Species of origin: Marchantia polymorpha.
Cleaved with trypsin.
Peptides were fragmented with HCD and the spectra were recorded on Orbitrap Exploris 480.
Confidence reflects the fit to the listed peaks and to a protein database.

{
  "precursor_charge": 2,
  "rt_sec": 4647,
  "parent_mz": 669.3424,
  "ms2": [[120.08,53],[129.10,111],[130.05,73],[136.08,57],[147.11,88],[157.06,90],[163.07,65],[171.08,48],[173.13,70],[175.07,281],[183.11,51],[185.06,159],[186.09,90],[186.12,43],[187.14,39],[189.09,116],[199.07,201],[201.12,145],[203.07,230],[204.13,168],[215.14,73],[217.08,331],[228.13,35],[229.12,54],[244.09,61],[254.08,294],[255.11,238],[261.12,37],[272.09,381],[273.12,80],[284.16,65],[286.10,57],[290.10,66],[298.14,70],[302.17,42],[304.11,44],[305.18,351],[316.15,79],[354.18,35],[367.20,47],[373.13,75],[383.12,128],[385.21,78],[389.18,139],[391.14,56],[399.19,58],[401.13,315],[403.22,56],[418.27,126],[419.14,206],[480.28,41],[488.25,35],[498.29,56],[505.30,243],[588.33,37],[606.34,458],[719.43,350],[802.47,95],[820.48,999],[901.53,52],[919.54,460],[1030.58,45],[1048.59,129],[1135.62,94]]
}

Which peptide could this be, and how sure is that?
DSSEVTLTSLTGK (0.99)

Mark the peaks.
129.10 -> y1-H2O, 147.11 -> y1, 171.08 -> int(TS-H2O), 173.13 -> int(VT-CO), 175.07 -> a2, 183.11 -> int(VT-H2O), 185.06 -> b2-H2O, 186.12 -> y2-H2O, 187.14 -> int(TL-CO), 189.09 -> int(TS), 199.07 -> int(SE-H2O), 201.12 -> int(VT), 203.07 -> b2, 204.13 -> y2, 215.14 -> int(TL), 217.08 -> int(SE), 229.12 -> int(EV), 272.09 -> b3-H2O, 284.16 -> int(LTS-H2O), 286.10 -> int(SSE-H2O), 290.10 -> b3, 298.14 -> int(SEV-H2O), 302.17 -> int(LTS), 304.11 -> int(SSE), 305.18 -> y3, 316.15 -> int(SEV), 391.14 -> a4, 401.13 -> b4-H2O, 403.22 -> int(TLTS), 418.27 -> y4, 419.14 -> b4, 505.30 -> y5, 588.33 -> y6-H2O, 606.34 -> y6, 719.43 -> y7, 802.47 -> y8-H2O, 820.48 -> y8, 901.53 -> y9-H2O, 919.54 -> y9, 1030.58 -> y10-H2O, 1048.59 -> y10, 1135.62 -> y11

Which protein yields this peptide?
Uncharacterized protein (Mp_6g00580, A0AAF6BM42), residues 470 to 482 (not unique: other genes encoding it, 1).

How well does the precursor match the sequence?
The mass error is -1.5 ppm, as the calculated m/z is 669.3434.

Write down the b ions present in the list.
b2, b3 and b4.

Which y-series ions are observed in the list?
y1, y2, y3, y4, y5, y6, y7, y8, y9, y10 and y11.